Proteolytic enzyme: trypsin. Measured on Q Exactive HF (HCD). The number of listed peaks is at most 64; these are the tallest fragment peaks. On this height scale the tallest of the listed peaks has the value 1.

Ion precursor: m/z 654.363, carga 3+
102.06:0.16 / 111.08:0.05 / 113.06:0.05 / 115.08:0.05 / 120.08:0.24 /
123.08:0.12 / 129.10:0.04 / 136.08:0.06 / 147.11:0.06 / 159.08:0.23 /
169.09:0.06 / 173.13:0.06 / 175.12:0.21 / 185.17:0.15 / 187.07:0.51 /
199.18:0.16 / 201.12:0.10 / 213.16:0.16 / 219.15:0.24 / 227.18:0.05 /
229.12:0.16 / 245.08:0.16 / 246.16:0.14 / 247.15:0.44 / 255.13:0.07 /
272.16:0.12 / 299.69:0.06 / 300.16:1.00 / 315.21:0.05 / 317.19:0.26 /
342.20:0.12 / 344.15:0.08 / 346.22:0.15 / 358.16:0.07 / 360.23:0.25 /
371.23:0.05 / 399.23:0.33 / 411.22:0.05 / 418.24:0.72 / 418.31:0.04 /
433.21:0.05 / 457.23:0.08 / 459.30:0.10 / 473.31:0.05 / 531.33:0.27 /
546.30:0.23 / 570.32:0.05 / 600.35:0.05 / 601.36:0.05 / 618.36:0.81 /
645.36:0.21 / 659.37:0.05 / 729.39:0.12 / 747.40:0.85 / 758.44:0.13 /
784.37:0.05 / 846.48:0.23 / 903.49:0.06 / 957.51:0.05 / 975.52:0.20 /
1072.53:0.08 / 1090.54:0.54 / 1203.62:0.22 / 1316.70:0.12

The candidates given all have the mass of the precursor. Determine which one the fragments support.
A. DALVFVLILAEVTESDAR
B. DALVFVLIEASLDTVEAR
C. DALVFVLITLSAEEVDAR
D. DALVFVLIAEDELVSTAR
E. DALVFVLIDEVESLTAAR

Answer: E
Matched b and y ion counts: 11 for A, 11 for B, 11 for C, 11 for D and 18 for E.

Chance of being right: 99%
What each peak is: 300.16 (b3+); 747.40 (y7+); 618.36 (y6+); 418.24 (y4+); 1090.54 (y10+); 187.07 (b2+); 247.15 (internal-VF); 399.23 (b4+); 531.33 (y5+); 317.19 (y3+); 360.23 (internal-LVF); 219.15 (internal-VF-CO); 120.08 (imm F); 546.30 (b5+); 846.48 (y8+); 159.08 (a2+); 1203.62 (y11+); 645.36 (b6+); 175.12 (y1+); 975.52 (y9+); 102.06 (imm E); 245.08 (internal-DE); 199.18 (internal-LI-CO); 213.16 (internal-LV); 229.12 (internal-ID); 185.17 (internal-LV-CO); 346.22 (internal-VFV); 246.16 (y2+); 758.44 (b7+); 272.16 (a3+); 1316.70 (y12+); 729.39 (y7-H2O+); 342.20 (internal-LID); 201.12 (internal-SL); 459.30 (internal-LVFV); 344.15 (internal-DEV); 1072.53 (y10-H2O+); 457.23 (internal-IDEV); 358.16 (internal-IDE); 173.13 (internal-SL-CO); 957.51 (y9-H2O+); 227.18 (internal-LI); 600.35 (y6-H2O+); 473.31 (internal-FVLI); 371.23 (a4+)